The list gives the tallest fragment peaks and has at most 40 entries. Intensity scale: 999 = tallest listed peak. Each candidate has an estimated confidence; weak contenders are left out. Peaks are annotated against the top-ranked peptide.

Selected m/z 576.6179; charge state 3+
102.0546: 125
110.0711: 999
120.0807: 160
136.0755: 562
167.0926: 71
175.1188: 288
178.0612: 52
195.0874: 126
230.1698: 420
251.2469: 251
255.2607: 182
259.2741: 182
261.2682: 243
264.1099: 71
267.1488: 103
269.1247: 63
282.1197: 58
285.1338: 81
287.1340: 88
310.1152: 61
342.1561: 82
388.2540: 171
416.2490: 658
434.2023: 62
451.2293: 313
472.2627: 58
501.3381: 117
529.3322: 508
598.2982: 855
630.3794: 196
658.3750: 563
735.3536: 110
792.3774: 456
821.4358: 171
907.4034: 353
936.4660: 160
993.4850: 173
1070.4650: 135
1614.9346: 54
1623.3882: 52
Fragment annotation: 175.12: y1 +R | 451.23: y3 +FE | 598.30: y4 +F | 735.35: y5 +H | 792.38: y6 +G | 907.40: y7 +N[+0.9840] | 1070.47: y8 +Y | 416.25: b1 +[+229.1629]-W | 529.33: b2 +I | 658.38: b3 +E | 821.44: b4 +Y | 936.47: b5 +N[+0.9840] | 993.49: b6 +G | 287.13: y2-NH3 | 434.20: y3-NH3 | 388.25: a1 | 501.34: a2 | 630.38: a3 | 167.09: internal GH-CO | 195.09: internal GH | 285.13: internal HF | 310.12: internal N[+0.9840]GH | 342.16: internal GHF | 102.05: imm. E | 110.07: imm. H | 120.08: imm. F | 136.08: imm. Y | 230.17: tag ion
Potential peptides:
#1 [+229.1629]-WIEYN[+0.9840]GHFFER: high
Modifications: a TMT 6/10/11-plex tag on the N-terminus and deamidation on N5 | Elemental formula: C80[13C]4H111N18[15N]O21 | Explained intensity: 85% | Bonds covered: 9 of 10 | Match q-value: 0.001 | Observed mass: 1726.832 Da | Order not fixed by the main ion series: F9-E10

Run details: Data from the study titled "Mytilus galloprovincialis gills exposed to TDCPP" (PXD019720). Species of origin: Mytilus galloprovincialis. The sample: run type: fraction series; material: gills; mixed conditions: control, solvent control (acetone) and TDCPP 10 µg/L at 7 and 28 days; extract: high pH reversed-phase peptide fraction; fraction: fraction 4. enzyme=trypsin. Mass spectrometer used: LTQ Orbitrap Elite.